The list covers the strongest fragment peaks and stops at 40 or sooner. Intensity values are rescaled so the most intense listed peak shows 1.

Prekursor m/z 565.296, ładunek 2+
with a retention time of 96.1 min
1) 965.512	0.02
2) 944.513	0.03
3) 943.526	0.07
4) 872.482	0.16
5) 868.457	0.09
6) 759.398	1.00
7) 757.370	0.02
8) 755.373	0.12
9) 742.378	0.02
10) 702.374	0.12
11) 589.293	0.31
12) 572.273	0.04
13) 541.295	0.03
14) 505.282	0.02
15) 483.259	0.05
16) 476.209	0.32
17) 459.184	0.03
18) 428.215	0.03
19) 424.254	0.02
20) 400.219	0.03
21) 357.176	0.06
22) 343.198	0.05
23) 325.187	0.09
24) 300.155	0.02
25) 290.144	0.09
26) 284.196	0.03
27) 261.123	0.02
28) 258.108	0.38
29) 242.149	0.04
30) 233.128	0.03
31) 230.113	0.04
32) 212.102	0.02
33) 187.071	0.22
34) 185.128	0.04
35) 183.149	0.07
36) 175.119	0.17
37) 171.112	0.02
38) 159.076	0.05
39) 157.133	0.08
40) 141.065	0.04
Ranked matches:
1) ADAIGLLGEDR (firm)
Modifications: none
Matched intensity: 82%
Cleavages seen: 8 of 10
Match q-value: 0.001
Observed mass: 1128.577 Da
Residues whose order the peaks leave open: A1-D2, G8-E9
Peak annotations: 157.133 = internal-AI-CO; 159.076 = a2; 171.112 = internal-IG; 175.119 = y1; 185.128 = internal-AI; 187.071 = b2; 230.113 = a3; 242.149 = internal-AIG; 258.108 = b3; 284.196 = internal-IGL; 290.144 = y2; 300.155 = internal-DAI; 357.176 = internal-DAIG; 400.219 = a5; 428.215 = b5; 459.184 = y4-NH3; 476.209 = y4; 541.295 = b6; 589.293 = y5; 702.374 = y6; 742.378 = y7-NH3; 759.398 = y7; 872.482 = y8; 943.526 = y9

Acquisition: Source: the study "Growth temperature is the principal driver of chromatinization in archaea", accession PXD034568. Experimental condition: organism: Methanomassiliicoccus luminyensis; strain: DSM 25720; material: cells; extract: whole cell extract; time: 10 days growth. Peptides were generated by digestion with trypsin. Fragment spectra were generated by HCD and measured on Q Exactive.